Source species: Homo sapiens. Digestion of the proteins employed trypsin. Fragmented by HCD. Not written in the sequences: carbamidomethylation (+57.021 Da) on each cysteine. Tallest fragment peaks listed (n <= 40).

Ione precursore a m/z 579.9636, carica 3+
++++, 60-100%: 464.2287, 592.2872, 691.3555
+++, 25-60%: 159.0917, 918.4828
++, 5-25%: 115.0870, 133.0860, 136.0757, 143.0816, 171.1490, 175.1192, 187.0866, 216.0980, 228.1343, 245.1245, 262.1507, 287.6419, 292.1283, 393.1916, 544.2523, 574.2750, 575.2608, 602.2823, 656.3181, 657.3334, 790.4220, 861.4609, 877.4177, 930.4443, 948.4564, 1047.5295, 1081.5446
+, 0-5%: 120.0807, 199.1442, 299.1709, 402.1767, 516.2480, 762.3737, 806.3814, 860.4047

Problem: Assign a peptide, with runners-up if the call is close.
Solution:
1. AAWSQLYGAVVQAMSR (99%)

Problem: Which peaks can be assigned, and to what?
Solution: 115.09 is a2; 136.08 is imm(Y); 143.08 is b2; 159.09 is imm(W); 171.15 is internal VV-CO; 175.12 is y1; 199.14 is internal VV; 216.10 is internal SQ; 228.13 is internal VQ; 245.12 is y2-NH3; 262.15 is y2; 287.64 is y5-H2O 2+; 292.13 is internal YGA; 299.17 is internal VQA; 393.19 is y3; 402.18 is internal WSQ; 464.23 is y4; 544.25 is b5; 574.28 is y5-H2O; 575.26 is y5-NH3; 592.29 is y5; 657.33 is b6; 691.36 is y6; 790.42 is y7; 861.46 is y8; 877.42 is b8; 918.48 is y9; 930.44 is b9-H2O; 948.46 is b9; 1047.53 is b10; 1081.54 is y10

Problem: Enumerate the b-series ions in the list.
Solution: b2, b5, b6, b8, b9 and b10.

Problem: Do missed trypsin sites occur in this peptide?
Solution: No.

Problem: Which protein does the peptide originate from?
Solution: Neuroglobin (NGB, Q9NPG2), residues 131 to 146.